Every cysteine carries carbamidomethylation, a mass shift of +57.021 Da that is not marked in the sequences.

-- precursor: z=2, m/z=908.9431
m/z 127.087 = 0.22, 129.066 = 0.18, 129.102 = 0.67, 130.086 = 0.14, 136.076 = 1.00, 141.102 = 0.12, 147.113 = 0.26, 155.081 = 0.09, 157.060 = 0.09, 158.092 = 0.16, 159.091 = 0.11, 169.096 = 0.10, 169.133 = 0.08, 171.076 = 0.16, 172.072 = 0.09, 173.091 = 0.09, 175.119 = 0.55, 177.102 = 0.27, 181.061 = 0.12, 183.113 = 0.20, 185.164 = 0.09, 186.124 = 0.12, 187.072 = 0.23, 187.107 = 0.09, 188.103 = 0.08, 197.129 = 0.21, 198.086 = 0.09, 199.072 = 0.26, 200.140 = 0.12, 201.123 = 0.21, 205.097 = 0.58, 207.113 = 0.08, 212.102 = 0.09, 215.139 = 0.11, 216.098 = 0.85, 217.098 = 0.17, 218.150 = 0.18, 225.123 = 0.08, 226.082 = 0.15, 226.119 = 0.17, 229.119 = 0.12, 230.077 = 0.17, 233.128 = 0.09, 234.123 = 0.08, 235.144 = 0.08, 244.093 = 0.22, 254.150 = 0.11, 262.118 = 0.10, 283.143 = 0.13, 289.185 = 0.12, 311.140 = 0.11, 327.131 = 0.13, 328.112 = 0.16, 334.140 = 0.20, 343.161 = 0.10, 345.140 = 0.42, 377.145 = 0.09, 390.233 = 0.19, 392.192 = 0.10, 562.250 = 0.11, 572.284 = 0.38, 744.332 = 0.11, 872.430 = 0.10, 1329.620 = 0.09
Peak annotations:
129.102 y1-H2O
130.086 y1-NH3
147.113 y1
177.102 a2
200.140 y2-H2O
201.123 y2-NH3
205.097 b2
218.150 y2
289.185 y3
334.140 b3
390.233 y4
562.250 b5
Peptide candidates:
1. FGELDNFVGFSDVTAAK (90%)
Modified residues: none; Monoisotopic mass: 1815.8679 Da; Mass error: +2.0 ppm; Share of listed intensity explained: 25%; Backbone bonds with an ion: 7 of 16; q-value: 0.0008; Cleavage: one end was not made by the enzyme; Order not shown by the fragments: F1-G2, L4-D5, N6-V13

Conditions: The digesting enzyme was trypsin. MS/MS fragmentation: HCD.